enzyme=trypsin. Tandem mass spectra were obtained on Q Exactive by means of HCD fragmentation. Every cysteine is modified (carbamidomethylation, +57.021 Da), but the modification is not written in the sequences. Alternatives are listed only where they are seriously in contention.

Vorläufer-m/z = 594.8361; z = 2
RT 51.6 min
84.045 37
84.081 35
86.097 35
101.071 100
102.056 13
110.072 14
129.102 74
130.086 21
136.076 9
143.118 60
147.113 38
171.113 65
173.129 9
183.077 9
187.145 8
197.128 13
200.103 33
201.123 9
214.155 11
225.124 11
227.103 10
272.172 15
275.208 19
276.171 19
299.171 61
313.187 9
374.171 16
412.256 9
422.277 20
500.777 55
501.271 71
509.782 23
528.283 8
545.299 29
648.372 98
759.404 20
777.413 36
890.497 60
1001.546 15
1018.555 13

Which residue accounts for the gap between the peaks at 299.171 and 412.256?
The two peaks differ by 113.085; this matches leucine or isoleucine (L/I), residue mass 113.084.

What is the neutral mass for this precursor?
The neutral mass is 1187.658 Da, from (m/z − 1.00728) × 2.

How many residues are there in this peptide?
Residues: 10.

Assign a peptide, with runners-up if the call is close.
1) VAQLEPEFKK	very high

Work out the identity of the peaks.
101.071 -> Q immonium, 648.372 -> y5, 129.102 -> y1-H2O, 501.271 -> y8-NH3++, 171.113 -> b2, 299.171 -> b3, 143.118 -> a2, 890.497 -> y7, 500.777 -> y8-H2O++, 147.113 -> y1, 84.045 -> E-H2O immonium, 777.413 -> y6, 86.097 -> L/I immonium, 84.081 -> K-NH3 immonium, 200.103 -> internal AQ, 545.299 -> y9++, 509.782 -> y8++, 130.086 -> y1-NH3, 759.404 -> y6-H2O, 422.277 -> y3, 275.208 -> y2, 276.171 -> internal FK, 374.171 -> internal PEF, 102.056 -> E immonium, 1018.555 -> y8, 227.103 -> internal EP, 313.187 -> internal AQL, 412.256 -> b4

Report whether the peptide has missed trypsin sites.
The peptide has 1, after K9.